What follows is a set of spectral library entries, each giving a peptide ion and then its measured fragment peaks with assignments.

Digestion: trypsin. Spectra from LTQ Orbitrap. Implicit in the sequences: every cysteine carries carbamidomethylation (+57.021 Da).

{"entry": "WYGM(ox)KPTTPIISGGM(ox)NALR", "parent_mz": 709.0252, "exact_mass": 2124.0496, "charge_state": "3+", "ions": [[129.10,0.11],[136.08,0.07,"Imm-Y"],[159.09,0.27,"Imm-W"],[170.06,0.10],[175.12,0.11,"y1+"],[183.15,0.26],[197.13,0.09],[211.14,0.18],[215.14,0.11],[225.13,0.09],[243.13,0.05],[260.11,0.06],[263.14,0.35],[305.13,0.20],[322.16,0.30,"a2+"],[339.17,0.22,"y6++"],[350.15,0.06,"b2+"],[357.18,0.16],[382.23,0.08],[440.30,0.11],[464.76,0.07],[473.29,0.07,"y4+"],[474.24,0.06,"internal M(ox)KPT"],[554.20,0.05,"b4+"],[613.34,0.09],[614.33,0.05,"y12-H2O++"],[638.40,0.12],[645.33,0.07],[650.36,0.06],[666.40,0.58],[670.37,0.38,"y7-CH4SO+"],[677.35,0.08,"y6+"],[686.35,0.05],[691.24,0.05],[734.37,0.30,"y7+"],[735.36,0.11],[757.40,1.00,"y8-CH4SO+"],[759.39,0.11],[797.43,0.05],[815.45,0.28],[821.40,0.69,"y8+"],[870.48,0.58,"y9-CH4SO+"],[882.46,0.09],[883.46,0.23],[917.42,0.09],[928.53,0.58],[930.52,0.10],[934.48,0.36,"y9+"],[936.47,0.06],[946.48,0.12],[947.46,0.29],[948.45,0.10],[963.44,0.05,"b8-H2O+"],[981.46,0.11,"b8+"],[982.45,0.06],[983.55,0.07],[1047.56,0.07,"y10+"],[1080.61,0.20,"y11-CH4SO+"],[1127.57,0.06,"y11-NH3+"],[1144.60,0.11,"y11+"],[1191.59,0.08,"b10+"],[1379.79,0.10],[1380.75,0.06],[1443.77,0.07,"y14+"]]}
Reliability: firm, 99%

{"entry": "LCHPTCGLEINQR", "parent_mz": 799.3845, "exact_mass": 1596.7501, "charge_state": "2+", "ions": [[110.07,0.22,"Imm-H"],[148.58,0.05],[148.59,0.09],[148.64,0.13],[148.66,0.04],[148.70,0.03],[175.12,0.06,"y1+"],[235.12,0.18,"internal HP"],[274.13,0.05,"b2+"],[276.18,0.07],[298.10,0.04,"internal CH"],[302.16,0.14],[320.18,0.19],[411.18,0.24,"b3+"],[530.31,0.06,"y4+"],[540.28,0.04],[594.30,0.06,"y10++"],[653.83,0.12,"y11-H2O++"],[659.35,0.04,"y5+"],[662.83,0.09,"y11++"],[781.34,0.04],[782.29,0.04],[829.47,0.11,"y7+"],[830.46,0.04],[948.45,0.06],[989.50,0.10,"y8+"],[998.42,0.04],[1072.53,0.08,"y9-H2O+"],[1073.52,0.04,"y9-NH3+"],[1090.52,0.16,"y9+"],[1091.55,0.12],[1100.49,0.05],[1169.61,0.04],[1170.59,0.07],[1187.60,1.00,"y10+"],[1188.57,0.73],[1189.61,0.14],[1325.65,0.04]]}
Reliability: firm, 99%

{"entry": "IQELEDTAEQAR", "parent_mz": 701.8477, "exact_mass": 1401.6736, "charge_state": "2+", "ions": [[115.09,0.07],[129.10,0.18],[130.09,0.07],[131.12,0.13],[136.08,0.07],[147.11,0.12],[175.12,0.11,"y1+"],[181.06,0.12],[197.13,0.07],[200.10,0.07,"internal QA"],[216.10,0.11],[217.08,0.29,"internal DT"],[225.13,0.14,"b2-NH3+"],[226.12,0.10],[242.15,0.37,"b2+"],[245.08,0.22,"internal ED"],[257.16,0.08],[258.15,0.11],[275.17,0.08],[292.13,0.07],[299.17,0.07],[300.14,0.09],[314.10,0.08],[315.17,0.08],[317.18,0.07],[327.21,0.09],[354.17,0.10],[371.19,0.35,"b3+"],[372.18,0.07],[374.22,0.11,"y3+"],[386.21,0.11],[397.19,0.07],[438.24,0.15],[473.31,0.16],[503.26,0.09,"y4+"],[514.26,0.07],[574.30,0.13,"y5+"],[601.29,0.19],[633.34,0.08],[636.30,0.14,"y11-H2O++"],[637.32,0.07],[670.36,0.10],[675.35,0.35,"y6+"],[683.30,0.09],[684.30,0.15],[757.40,0.25],[758.38,0.07],[780.41,0.12],[790.37,0.36,"y7+"],[797.42,0.16],[854.45,0.25],[855.43,0.15],[870.48,0.15],[879.46,0.08],[901.41,0.08,"y8-H2O+"],[919.41,0.55,"y8+"],[920.40,0.20],[1032.50,0.53,"y9+"],[1143.54,0.18,"y10-H2O+"],[1144.51,0.10,"y10-NH3+"],[1161.54,1.00,"y10+"],[1162.51,0.41],[1178.64,0.19],[1272.58,0.13,"y11-NH3+"]]}
Reliability: firm, 99%

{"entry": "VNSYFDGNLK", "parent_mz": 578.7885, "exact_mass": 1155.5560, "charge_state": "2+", "ions": [[110.07,0.05],[120.08,0.05,"Imm-F"],[129.10,0.10,"y1-H2O+"],[130.09,0.06,"y1-NH3+"],[133.06,0.08],[136.08,0.10,"Imm-Y"],[144.08,0.21],[147.11,0.09,"y1+"],[167.05,0.06],[169.10,0.15],[169.13,0.31],[175.07,0.13],[175.12,0.18],[184.35,0.05],[185.09,0.05],[185.13,0.09],[197.09,0.13,"b2-NH3+"],[199.18,0.07],[202.08,0.10],[204.14,0.07],[214.12,0.22,"b2+"],[217.14,0.40],[227.18,0.07],[245.13,0.53],[283.14,0.09,"b3-H2O+"],[286.01,0.08],[290.15,0.19],[295.13,0.54],[301.15,0.07,"b3+"],[332.65,0.05],[356.07,0.09],[358.22,0.12],[364.67,0.39],[365.16,0.14],[367.20,0.08],[419.20,0.14],[431.26,0.23,"y4+"],[514.31,0.13],[534.22,0.07],[546.29,0.20,"y5+"],[560.26,0.10],[631.28,0.22],[643.84,0.06],[655.42,0.09],[665.34,0.09],[693.36,0.52,"y6+"],[711.28,0.11],[728.32,1.00],[799.36,0.45],[856.43,0.21,"y7+"],[912.45,0.42],[943.44,0.35],[944.48,0.14],[953.47,0.07],[1057.50,0.16,"y9+"]]}
Reliability: firm, 99%

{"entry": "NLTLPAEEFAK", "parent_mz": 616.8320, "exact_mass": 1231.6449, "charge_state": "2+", "ions": [[129.10,0.03,"y1-H2O+"],[141.10,0.04,"internal PA-CO"],[147.11,0.03,"y1+"],[155.12,0.07],[169.10,0.04,"internal PA"],[169.13,0.02],[183.11,0.12],[183.15,0.02],[187.14,0.05,"internal LT-CO"],[197.13,0.02,"internal LT-H2O"],[200.14,0.58,"a2+"],[201.09,0.01,"internal AE"],[211.11,0.06,"b2-NH3+"],[215.14,0.04,"internal LT"],[217.08,0.02],[218.15,0.04,"y2+"],[228.13,0.29,"b2+"],[259.09,0.03,"internal EE"],[270.15,0.03],[293.16,0.03],[294.14,0.04],[295.13,0.02],[298.14,0.12,"internal PAE"],[310.21,0.02],[311.17,0.49,"b3-H2O+"],[312.17,0.07],[329.18,0.12,"b3+"],[330.13,0.02,"internal AEE"],[365.22,0.11,"y3+"],[381.17,0.02],[388.15,0.02],[396.19,0.10],[396.70,0.03],[399.19,0.03],[406.15,0.02],[424.26,0.04],[427.18,0.23,"internal PAEE"],[476.25,0.02,"y4-H2O+"],[494.26,0.11,"y4+"],[498.23,0.03],[540.26,0.03],[546.26,0.07],[574.25,0.13,"internal PAEEF"],[623.30,0.09,"y5+"],[627.29,0.02],[645.30,0.09],[646.29,0.02],[659.34,0.01],[663.30,0.01],[687.34,0.01],[694.34,0.08,"y6+"],[695.35,0.02],[758.37,0.01],[773.39,0.03,"y7-H2O+"],[791.40,1.00,"y7+"],[801.49,0.01],[841.39,0.02],[904.48,0.21,"y8+"],[916.51,0.04],[917.50,0.02],[1005.53,0.40,"y9+"],[1007.51,0.03],[1015.51,0.02,"b9+"],[1128.59,0.04]]}
Reliability: firm, 99%